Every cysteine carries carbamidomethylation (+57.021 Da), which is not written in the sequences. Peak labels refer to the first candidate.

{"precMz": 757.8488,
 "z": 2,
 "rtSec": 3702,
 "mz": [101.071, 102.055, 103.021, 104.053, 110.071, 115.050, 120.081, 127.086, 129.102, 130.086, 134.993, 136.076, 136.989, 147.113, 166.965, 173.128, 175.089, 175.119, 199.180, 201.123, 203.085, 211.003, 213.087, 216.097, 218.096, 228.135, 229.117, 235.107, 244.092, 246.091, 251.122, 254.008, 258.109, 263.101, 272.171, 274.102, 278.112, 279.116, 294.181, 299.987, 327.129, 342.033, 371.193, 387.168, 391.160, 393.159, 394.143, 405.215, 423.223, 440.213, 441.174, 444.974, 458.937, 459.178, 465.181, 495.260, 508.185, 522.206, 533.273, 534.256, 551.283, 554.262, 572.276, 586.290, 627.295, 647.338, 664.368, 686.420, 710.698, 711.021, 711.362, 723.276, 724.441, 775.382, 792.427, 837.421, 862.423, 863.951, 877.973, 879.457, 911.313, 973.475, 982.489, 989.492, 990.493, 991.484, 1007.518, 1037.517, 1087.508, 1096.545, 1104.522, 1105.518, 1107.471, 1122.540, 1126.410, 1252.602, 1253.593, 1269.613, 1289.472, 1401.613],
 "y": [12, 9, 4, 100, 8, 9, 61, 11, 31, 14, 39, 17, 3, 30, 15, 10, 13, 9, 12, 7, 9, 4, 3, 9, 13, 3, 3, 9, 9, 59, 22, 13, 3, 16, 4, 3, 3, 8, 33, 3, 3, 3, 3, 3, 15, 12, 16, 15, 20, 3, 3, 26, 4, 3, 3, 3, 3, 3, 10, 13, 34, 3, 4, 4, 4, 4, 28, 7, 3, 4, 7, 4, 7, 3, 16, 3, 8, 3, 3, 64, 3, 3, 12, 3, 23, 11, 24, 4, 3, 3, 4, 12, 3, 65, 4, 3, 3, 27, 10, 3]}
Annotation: y1 = 147.113, y2 = 294.181, y3 = 423.223, y4 = 551.283, y5 = 664.368, y6 = 792.427, y7 = 879.457, y8 = 1007.518, y9 = 1122.540, y10 = 1269.613, b1 = 115.050, b2 = 246.091, b3 = 393.159, b4 = 508.185, b6 = 723.276, y1-H2O = 129.102, y1-NH3 = 130.086, y3-H2O = 405.215, y4-H2O = 533.273, y4-NH3 = 534.256, y5-NH3 = 647.338, y7-NH3 = 862.423, y8-NH3 = 990.493, y8-H2O(2+) = 495.260, y9-H2O = 1104.522, y9-NH3 = 1105.518, a2 = 218.096, internal QS = 216.097, internal FD-CO = 235.107, internal DQ = 244.092, internal MF-CO = 251.122, internal QE = 258.109, internal FD = 263.101, internal MF = 279.116, internal IQE = 371.193, internal FDQ = 391.160, internal MFD = 394.143, Q immonium = 101.071, E immonium = 102.055, M immonium = 104.053, F immonium = 120.081
Peptide call: (+43.01)-AMFDQSQIQEFK, confident, 99%
Modifications: carbamylation on the N-terminus
Monoisotopic mass: 1513.6871 Da
Error: -2.7 ppm
Intensity explained: 70%
Precursor neutral mass: 1513.683 Da

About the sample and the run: The material is from Homo sapiens. Fragmentation used: HCD.